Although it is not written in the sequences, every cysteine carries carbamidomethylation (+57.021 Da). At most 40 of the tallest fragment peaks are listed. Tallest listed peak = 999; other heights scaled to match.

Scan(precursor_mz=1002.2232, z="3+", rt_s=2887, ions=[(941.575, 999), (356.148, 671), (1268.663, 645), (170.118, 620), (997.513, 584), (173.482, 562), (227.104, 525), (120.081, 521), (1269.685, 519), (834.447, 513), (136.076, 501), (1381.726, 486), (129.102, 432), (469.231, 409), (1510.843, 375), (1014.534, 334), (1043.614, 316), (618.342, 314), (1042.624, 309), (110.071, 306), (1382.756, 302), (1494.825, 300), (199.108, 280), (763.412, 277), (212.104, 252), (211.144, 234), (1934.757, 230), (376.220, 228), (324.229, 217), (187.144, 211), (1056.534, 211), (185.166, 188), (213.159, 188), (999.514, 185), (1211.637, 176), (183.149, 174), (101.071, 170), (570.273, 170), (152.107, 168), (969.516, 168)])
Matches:
* VLVAQHDAYK[hydroxyisobutyryl]GLLPEELTPLILETQK [tentative, 40%]
* anything else [tentative, 60%]
Marked peaks: y8 at 941.575; b11 at 1268.663; b9 at 997.513; int PE at 227.104; b8 at 834.447; imm Y at 136.076; b12 at 1381.726; y1-H2O at 129.102; int LPEE at 469.231; y13 at 1510.843; y5 at 618.342; y9 at 1042.624; imm H at 110.071; b13 at 1494.825; int TP at 199.108; b7 at 763.412; int LP at 211.144; y3 at 376.220; int LLP at 324.229; a2 at 185.166; b2 at 213.159; b10 at 1211.637; int LP-CO at 183.149; imm Q at 101.071; int PEELT at 570.273; a9 at 969.516

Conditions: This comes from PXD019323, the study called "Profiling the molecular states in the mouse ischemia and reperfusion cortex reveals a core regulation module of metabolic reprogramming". Sample origin: Mus musculus. Protease: trypsin. How were the spectra acquired? On Q Exactive Plus, using HCD.